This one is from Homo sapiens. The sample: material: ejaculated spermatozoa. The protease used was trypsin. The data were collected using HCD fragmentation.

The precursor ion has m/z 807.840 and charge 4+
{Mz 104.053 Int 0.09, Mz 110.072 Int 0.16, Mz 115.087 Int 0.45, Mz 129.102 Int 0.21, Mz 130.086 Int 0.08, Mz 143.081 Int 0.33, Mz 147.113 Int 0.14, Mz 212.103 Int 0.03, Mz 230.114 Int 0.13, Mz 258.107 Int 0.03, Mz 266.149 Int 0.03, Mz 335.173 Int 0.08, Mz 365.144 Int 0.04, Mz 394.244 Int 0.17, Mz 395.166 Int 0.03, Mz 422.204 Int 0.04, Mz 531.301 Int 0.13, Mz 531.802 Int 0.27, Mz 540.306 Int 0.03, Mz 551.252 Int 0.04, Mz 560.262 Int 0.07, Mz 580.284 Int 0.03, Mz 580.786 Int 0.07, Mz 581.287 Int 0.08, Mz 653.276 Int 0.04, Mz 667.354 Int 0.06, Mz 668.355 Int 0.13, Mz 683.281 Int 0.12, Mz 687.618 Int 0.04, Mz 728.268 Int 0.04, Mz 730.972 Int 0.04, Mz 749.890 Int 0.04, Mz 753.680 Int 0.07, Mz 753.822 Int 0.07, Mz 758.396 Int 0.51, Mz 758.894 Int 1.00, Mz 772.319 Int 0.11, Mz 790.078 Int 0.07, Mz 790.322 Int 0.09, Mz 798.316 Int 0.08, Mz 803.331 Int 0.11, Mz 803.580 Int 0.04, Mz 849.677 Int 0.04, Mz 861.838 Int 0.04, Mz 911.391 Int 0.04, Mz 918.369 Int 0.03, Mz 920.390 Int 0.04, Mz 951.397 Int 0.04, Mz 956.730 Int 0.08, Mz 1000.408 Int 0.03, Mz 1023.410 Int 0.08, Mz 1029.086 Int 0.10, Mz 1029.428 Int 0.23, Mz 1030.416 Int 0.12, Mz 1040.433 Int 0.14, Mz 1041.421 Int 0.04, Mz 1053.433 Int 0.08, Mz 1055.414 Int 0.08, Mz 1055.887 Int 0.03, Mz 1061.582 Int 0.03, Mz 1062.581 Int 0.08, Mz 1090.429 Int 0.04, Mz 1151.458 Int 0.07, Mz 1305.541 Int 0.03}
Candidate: AASMSNRSDKAEEQC(+57.02)QEHQELDC(+57.02)TSGMK isolated at M+1
Confidence in the match: 65%
Runners-up: AASMSNRSDKAEEQ(+0.98)C(+57.02)QEHQELDC(+57.02)TSGMK (20%)
Deamidation and a 13C precursor both add about 1 Da.
Protein's organism: Homo sapiens
Measured neutral mass: 3227.331 Da (M+1 peak)
Identified fragments (best match): a2+ = 115.087, b2+ = 143.081, y26+++ M+1 = 1029.428, y1-H2O+ = 129.102, imm. H = 110.072, y9+ = 1040.433, y1+ = 147.113, b3+ = 230.114, y6+ = 683.281, b18++ = 1030.416, precursor-NH3++++ = 803.331, y26+++ = 1029.086, imm. M = 104.053, y1-NH3+ = 130.086, y9-NH3+ = 1023.410, y7+ = 798.316, y3+ = 335.173, y10-NH3+ = 1151.458, b11++ = 560.262, y8+ = 911.391, y11++ = 653.276, b11-H2O++ = 551.252, y18++ = 1090.429, y14++ = 861.838, b9+ = 920.390, y4+ = 422.204, precursor-NH3++++ M+1 = 803.580, b3-H2O+ = 212.103, internal QEH = 395.166, y11+ = 1305.541